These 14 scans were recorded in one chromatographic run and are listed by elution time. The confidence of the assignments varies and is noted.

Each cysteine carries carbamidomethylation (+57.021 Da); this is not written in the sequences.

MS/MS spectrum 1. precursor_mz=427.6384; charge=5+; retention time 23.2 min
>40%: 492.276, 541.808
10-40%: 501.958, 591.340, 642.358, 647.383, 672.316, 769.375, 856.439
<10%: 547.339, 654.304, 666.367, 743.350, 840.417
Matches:
1. LAEEGKLDPVVGRQPQIER, probability 90%
Explained intensity: 68%
Bonds covered: 5 of 18
Measured neutral mass: 2133.156 Da
Ions assigned:
y5 642.358
y8^2 492.276
y9^2 541.808
y10^2 591.340
b8 856.439

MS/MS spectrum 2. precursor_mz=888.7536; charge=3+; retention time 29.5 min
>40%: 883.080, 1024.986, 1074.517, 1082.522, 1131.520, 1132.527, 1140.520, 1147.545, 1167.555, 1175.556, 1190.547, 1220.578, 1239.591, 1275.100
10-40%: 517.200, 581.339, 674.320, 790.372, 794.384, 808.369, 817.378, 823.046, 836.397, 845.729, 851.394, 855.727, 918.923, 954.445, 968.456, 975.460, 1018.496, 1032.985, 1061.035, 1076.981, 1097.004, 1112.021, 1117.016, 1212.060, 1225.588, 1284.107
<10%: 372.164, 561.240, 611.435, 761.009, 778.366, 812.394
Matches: unassigned
Measured neutral mass: 2663.239 Da

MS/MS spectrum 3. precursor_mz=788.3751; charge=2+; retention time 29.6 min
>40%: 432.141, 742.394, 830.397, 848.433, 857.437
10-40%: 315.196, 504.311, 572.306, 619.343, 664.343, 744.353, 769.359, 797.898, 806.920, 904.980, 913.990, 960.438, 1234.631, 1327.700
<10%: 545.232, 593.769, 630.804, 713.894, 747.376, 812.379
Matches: no confident match
Measured neutral mass: 1574.736 Da

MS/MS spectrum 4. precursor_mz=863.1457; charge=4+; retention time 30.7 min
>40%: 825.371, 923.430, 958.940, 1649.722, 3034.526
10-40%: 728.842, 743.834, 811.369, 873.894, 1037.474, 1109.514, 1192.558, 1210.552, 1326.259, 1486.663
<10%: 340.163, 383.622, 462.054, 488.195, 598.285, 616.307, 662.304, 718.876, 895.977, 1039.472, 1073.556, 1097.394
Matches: unidentified
Measured neutral mass: 3448.554 Da

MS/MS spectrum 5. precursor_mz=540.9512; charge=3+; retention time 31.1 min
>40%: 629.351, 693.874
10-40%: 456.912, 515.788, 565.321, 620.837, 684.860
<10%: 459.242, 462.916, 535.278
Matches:
1. SFEQVLKDIDRDR, probability 90%
Explained intensity: 84%
Bonds covered: 5 of 12
Measured neutral mass: 1619.832 Da
Ions assigned:
y7^2 459.242
y8^2 515.788
y9^2 565.321
y10^2 629.351
y11^2 693.874
y11^3 462.916
y10-NH3^2 620.837
precursor-NH3^3 535.278

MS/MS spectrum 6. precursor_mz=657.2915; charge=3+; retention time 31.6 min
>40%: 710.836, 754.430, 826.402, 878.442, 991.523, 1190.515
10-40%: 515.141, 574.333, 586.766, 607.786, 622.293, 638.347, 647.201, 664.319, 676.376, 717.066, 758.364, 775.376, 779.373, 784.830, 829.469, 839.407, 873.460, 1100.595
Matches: unassigned
Measured neutral mass: 1968.853 Da

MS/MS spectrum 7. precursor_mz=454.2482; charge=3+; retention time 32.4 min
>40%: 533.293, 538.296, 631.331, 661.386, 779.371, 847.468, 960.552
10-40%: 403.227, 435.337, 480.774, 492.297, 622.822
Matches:
1. VWDLWKVEGTK, probability 99%
Explained intensity: 79%
Bonds covered: 6 of 10
Measured neutral mass: 1359.723 Da
Ions assigned:
y5 533.293
y6 661.386
y7 847.468
y8 960.552
y8^2 480.774
y9^2 538.296
y10^2 631.331
y10-NH3^2 622.822

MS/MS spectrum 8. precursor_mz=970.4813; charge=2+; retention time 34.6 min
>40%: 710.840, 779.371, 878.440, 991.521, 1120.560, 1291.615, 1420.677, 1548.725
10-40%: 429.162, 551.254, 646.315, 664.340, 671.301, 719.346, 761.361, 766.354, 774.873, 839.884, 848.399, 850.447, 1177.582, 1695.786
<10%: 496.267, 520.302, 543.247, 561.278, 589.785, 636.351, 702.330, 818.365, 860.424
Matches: unidentified
Measured neutral mass: 1938.948 Da

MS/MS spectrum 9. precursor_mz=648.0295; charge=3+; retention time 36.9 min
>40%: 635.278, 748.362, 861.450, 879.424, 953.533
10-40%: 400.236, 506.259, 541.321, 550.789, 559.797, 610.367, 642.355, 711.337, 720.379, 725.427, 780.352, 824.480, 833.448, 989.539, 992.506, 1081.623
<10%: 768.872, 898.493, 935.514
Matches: no reliable match
Measured neutral mass: 1941.067 Da

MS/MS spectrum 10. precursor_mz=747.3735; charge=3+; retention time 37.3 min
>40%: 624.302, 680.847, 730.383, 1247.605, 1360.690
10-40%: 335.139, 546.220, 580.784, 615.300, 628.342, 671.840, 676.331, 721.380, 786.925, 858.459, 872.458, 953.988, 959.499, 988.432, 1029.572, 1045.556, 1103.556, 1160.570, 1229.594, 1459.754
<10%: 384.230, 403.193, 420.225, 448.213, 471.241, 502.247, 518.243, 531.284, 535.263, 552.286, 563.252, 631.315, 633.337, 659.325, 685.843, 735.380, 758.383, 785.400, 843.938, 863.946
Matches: unassigned
Measured neutral mass: 2239.099 Da

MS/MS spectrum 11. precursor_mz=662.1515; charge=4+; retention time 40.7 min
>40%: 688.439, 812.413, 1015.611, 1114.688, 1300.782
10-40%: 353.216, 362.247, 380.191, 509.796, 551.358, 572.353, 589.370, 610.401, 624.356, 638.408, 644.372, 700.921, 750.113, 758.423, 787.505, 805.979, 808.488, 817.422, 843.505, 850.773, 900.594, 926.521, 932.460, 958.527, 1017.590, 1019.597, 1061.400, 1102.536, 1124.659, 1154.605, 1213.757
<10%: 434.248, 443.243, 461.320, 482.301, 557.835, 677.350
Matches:
1. LNGIALRVPTPNVSVVDLVVQVSKK, probability 90%
Explained intensity: 53%
Bonds covered: 11 of 24
Measured neutral mass: 2644.577 Da
Ions assigned:
y3 362.247
y5 589.370
y6 688.439
y7 787.505
y8 900.594
y9 1015.611
y10 1114.688
y10^2 557.835
y11 1213.757
y12 1300.782
y15^2 805.979
y21^2 1124.659
y21^3 750.113
b10-NH3^2 509.796

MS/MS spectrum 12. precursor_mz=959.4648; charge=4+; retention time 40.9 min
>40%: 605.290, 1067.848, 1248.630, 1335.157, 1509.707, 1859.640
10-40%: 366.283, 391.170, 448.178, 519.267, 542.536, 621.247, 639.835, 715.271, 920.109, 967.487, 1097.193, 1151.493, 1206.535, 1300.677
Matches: unassigned
Measured neutral mass: 3833.830 Da

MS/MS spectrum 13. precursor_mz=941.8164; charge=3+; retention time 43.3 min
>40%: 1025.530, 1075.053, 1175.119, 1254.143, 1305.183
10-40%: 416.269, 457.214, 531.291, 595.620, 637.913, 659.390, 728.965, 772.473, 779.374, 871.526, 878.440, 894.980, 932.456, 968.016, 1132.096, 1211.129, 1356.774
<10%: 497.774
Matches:
1. SQTSASLVDFSSKEGDIEAVLKDIAGR, probability 90%
Explained intensity: 62%
Bonds covered: 11 of 26
Measured neutral mass: 2822.427 Da
Ions assigned:
y4 416.269
y5 531.291
y6 659.390
y7 772.473
y8 871.526
y13 1356.774
y18^2 968.016
y19^2 1025.530
y20^2 1075.053
y22^2 1175.119
y24^2 1254.143

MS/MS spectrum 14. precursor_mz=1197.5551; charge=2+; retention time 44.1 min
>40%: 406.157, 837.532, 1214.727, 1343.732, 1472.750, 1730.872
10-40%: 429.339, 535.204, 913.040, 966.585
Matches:
1. (+42.01)-SFEEEEEEETFEHTLLVVR, probability 90%
Explained intensity: 79%
Bonds covered: 7 of 18
Measured neutral mass: 2393.096 Da
Ions assigned:
y7 837.532
y8 966.585
y11 1343.732
y12 1472.750
y14 1730.872
b3 406.157
b4 535.204

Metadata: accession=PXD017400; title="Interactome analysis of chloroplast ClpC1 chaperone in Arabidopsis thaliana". Sample origin: Arabidopsis thaliana. Recorded for this sample: material: rosette leaf, StrepTactin affinity eluate. Proteins were subjected to digestion with trypsin. Acquired on Q Exactive.